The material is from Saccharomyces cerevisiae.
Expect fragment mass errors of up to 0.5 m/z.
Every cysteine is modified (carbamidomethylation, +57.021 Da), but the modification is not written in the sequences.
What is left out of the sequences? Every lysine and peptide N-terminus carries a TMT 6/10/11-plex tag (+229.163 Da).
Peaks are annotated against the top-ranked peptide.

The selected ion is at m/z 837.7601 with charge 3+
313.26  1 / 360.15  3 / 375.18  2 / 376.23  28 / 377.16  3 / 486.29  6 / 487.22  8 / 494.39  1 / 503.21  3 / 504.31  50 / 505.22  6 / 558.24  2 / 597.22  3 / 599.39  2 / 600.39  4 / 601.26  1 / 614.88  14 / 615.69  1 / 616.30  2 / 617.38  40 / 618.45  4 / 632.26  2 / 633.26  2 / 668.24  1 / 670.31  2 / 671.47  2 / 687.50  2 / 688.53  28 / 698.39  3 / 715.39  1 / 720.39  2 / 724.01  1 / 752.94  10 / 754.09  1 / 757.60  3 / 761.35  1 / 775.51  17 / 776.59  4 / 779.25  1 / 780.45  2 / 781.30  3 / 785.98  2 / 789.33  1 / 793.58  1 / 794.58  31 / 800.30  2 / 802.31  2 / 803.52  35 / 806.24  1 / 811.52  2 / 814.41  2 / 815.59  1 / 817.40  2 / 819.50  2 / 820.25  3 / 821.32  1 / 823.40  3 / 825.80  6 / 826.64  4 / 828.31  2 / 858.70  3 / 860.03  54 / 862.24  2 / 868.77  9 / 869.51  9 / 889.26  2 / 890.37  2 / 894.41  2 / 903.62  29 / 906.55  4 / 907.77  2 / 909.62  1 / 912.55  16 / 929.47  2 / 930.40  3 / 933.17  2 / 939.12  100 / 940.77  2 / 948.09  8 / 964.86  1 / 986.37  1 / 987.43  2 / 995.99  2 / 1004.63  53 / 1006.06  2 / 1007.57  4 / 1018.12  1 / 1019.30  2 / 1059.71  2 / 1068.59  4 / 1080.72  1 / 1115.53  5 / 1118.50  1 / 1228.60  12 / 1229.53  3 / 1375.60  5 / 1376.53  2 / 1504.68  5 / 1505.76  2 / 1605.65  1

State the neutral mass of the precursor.
2510.258 Da, calculated as (m/z − 1.00728) × 3.

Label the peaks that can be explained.
376.23: y1+, 486.29: y2-H2O+, 487.22: y2-NH3+, 504.31: y2+, 505.22: y2+ M+1, 597.22: b3+, 599.39: y3-H2O+, 600.39: y3-NH3+, 601.26: y3-NH3+ M+1, 614.88: b8++, 617.38: y3+, 618.45: y3+ M+1, 688.53: y4+ or b9++, 698.39: b4+, 752.94: b10++, 775.51: y5+, 776.59: y5+ M+1, 794.58: b11-H2O++, 803.52: b11++, 860.03: b12-H2O++, 868.77: b12++, 903.62: b13-H2O++, 906.55: y6+, 912.55: b13++, 939.12: b14-H2O++, 948.09: b14++, 987.43: b6+, 1004.63: b15++, 1007.57: y7+, 1115.53: b7+, 1228.60: b8+, 1229.53: b8+ M+1, 1375.60: b9+, 1376.53: b9+ M+1, 1504.68: b10+, 1505.76: b10+ M+1

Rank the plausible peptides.
FGYTCEQLFETMSALQK
Confidence: high
Close rivals: none found

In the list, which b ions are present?
b3, b4, b6, b7, b8, b9, b10, b11, b12, b13, b14 and b15.

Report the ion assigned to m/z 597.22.
The peak at m/z 597.22 comes from b3+, that is, the first 3 residues (FGY), charge 1+.

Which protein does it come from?
Serine palmitoyltransferase 1 (LCB1, P25045), residues 458 to 474.

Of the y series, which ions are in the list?
y1, y2, y3, y5, y6 and y7.